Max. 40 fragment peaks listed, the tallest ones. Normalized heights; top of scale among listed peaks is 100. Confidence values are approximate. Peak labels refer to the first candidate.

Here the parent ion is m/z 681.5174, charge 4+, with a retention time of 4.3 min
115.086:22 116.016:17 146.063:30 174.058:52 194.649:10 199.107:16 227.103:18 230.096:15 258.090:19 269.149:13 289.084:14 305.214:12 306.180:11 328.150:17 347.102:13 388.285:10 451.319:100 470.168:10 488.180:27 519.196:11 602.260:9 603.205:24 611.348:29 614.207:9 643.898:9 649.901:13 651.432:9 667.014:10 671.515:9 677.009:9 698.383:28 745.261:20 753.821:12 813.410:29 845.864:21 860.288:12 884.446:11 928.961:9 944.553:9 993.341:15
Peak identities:
451.319 y1 +K(tmtpro)
611.348 y2 +C(cam)
306.180 y2^2
698.383 y3 +S
813.410 y4 +D
884.446 y5 +A
753.821 y11^2
845.864 y13^2 +PS
174.058 b1 +(ac)-M
289.084 b2 +D
146.063 a1
677.009 precursor-H2O^4
199.107 internal PE-CO
227.103 internal PE
230.096 internal C(cam)P-CO
258.090 internal C(cam)P
328.150 internal PET
347.102 internal C(cam)AD
488.180 internal PETC(cam)
745.261 internal PETC(cam)PC(cam)
305.214 intact tag
Match: (ac)-MDPETC(cam)PC(cam)PSGGSC(cam)TC(cam)ADSC(cam)K(tmtpro) (strong, 90%)
Modified residues: acetylation on the N-terminus, carbamidomethylation on C6, carbamidomethylation on C8, carbamidomethylation on C14, carbamidomethylation on C16, carbamidomethylation on C20 and a TMTpro tag on K21 | Chemical formula: C98[13C]7H168N28[15N]2O42S6 | Monoisotopic mass: 2722.0432 Da | Error: -1.0 ppm | Intensity explained: 69% | Source protein: Metallothionein-3 (MT3, P25713) | Protein positions: 1-21 | Protein's organism: Homo sapiens | Order not shown by the fragments: P3-C8, P9-S10, G11-C16

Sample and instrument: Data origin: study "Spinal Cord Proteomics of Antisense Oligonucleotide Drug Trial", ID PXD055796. The biological material was derived from Homo sapiens. The enzyme used for digestion was trypsin. Precursors were fragmented using HCD; instrument: Orbitrap Astral.